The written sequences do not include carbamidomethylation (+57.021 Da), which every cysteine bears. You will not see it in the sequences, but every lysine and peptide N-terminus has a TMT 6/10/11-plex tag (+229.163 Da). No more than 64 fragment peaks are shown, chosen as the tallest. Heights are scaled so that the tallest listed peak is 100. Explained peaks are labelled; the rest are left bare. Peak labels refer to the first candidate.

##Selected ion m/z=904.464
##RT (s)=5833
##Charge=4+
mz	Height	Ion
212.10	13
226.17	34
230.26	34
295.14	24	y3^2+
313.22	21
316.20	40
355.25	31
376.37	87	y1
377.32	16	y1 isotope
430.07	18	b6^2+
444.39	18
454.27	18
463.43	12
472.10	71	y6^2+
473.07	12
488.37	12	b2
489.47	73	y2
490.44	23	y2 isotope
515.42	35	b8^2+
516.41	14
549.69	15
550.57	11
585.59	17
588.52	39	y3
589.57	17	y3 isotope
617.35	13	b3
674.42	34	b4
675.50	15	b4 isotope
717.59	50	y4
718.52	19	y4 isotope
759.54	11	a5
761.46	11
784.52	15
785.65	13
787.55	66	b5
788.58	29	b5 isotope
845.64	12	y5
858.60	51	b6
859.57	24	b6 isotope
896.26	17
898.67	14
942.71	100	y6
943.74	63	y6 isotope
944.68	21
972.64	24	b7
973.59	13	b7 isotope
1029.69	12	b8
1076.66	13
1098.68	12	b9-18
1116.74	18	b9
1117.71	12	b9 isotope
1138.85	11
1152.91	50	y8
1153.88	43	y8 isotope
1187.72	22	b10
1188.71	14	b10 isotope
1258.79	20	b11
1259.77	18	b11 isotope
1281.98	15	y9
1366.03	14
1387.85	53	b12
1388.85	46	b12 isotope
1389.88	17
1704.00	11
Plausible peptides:
1) EEEGLANGSAAEPAM(ox)PNTYGVEPLPQEVLK | near certain
Modified residues: oxidation on M15
Chemical formula: C152[13C]8H254N36[15N]2O54S
Intensity explained: 74%
Bond coverage: 19 of 29
Source protein: DNA replication licensing factor MCM2 (MCM2, P49736)
Residues: 692-721
Residues whose order the peaks leave open: E1-E2, P13-V21, P23-L24

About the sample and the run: Taxon: Homo sapiens. Proteolytic enzyme: trypsin. These are HCD spectra acquired on Orbitrap Fusion. Fragment masses are of low resolution, good to about 0.5 m/z.